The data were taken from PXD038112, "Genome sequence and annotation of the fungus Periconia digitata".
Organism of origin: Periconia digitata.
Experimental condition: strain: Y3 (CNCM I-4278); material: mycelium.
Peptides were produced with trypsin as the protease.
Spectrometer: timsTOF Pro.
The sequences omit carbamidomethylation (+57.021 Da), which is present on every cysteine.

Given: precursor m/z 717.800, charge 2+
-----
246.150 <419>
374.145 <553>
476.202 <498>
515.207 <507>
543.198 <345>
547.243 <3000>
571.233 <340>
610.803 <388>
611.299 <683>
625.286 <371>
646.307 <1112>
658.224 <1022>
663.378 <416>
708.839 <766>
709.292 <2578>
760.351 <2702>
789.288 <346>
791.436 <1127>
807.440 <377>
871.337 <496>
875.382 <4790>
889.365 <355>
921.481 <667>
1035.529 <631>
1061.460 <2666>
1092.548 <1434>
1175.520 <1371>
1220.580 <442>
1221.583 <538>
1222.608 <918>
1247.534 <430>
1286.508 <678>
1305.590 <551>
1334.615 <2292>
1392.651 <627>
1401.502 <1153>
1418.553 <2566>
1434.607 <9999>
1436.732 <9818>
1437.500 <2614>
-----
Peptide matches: {"MGANWDNVADDAR": "99%"}
Formula: C58H87N19O22S
Calculated monoisotopic mass: 1433.5994 Da
Explained intensity: 36%
Bond coverage: 8 of 12
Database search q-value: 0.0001
Taxon: Periconia digitata
Neutral mass: 1433.585 Da
Peak identities:
y(2)	246.150
y(4)	476.202
y(5)	547.243
y(6)	646.307
y(7)	760.351
y(8)	875.382
y(9)	1061.460
y(10)	1175.520
b(4)	374.145
b(7)	789.288
y(12)-NH3	1286.508
b(5)-NH3	543.198
b(6)-NH3	658.224
b(8)-NH3	871.337
p-NH3^2	709.292